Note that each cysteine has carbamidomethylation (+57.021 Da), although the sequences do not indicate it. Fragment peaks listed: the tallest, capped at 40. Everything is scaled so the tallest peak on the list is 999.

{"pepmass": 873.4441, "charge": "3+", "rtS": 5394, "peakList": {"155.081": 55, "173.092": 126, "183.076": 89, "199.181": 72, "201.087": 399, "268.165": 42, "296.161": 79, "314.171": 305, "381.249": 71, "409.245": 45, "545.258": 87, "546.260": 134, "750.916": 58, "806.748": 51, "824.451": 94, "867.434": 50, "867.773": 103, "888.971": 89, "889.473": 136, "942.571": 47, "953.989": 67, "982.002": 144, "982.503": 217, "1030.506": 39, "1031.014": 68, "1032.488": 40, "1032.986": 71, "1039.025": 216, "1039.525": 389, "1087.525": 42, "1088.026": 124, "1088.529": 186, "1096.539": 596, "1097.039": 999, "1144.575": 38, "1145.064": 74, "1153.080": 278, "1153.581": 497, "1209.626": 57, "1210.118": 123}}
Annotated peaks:
m/z 942.571: y8
m/z 750.916: y14++
m/z 824.451: y15++
m/z 888.971: y16++
m/z 982.002: y18++
m/z 1039.025: y19++
m/z 1096.539: y20++
m/z 1153.080: y21++
m/z 1209.626: y22++
m/z 806.748: y22+++
m/z 201.087: b2
m/z 314.171: b3
m/z 1030.506: y19-NH3++
m/z 1087.525: y20-H2O++
m/z 1088.026: y20-NH3++
m/z 1144.575: y21-NH3++
m/z 183.076: b2-H2O
m/z 296.161: b3-H2O
m/z 409.245: b4-H2O
m/z 173.092: a2
m/z 867.434: parent-H2O+++
m/z 867.773: parent-NH3+++
m/z 889.473: y16++ M+1
m/z 982.503: y18++ M+1
m/z 1031.014: y19-NH3++ M+1
m/z 1039.525: y19++ M+1
m/z 1088.529: y20-NH3++ M+1
m/z 1097.039: y20++ M+1
m/z 1153.581: y21++ M+1
m/z 1210.118: y22++ M+1
Peptide: EALIDNGEEFSGRGNSPISQRITK 0.90
Mods: none | Error: +0.3 ppm | Share of listed intensity explained: 89% | Residues whose order the peaks leave open: E1-A2, G7-E8, S11-S16, P17-K24

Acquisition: Species: Homo sapiens. The digestion used trypsin. The fragments were produced by HCD.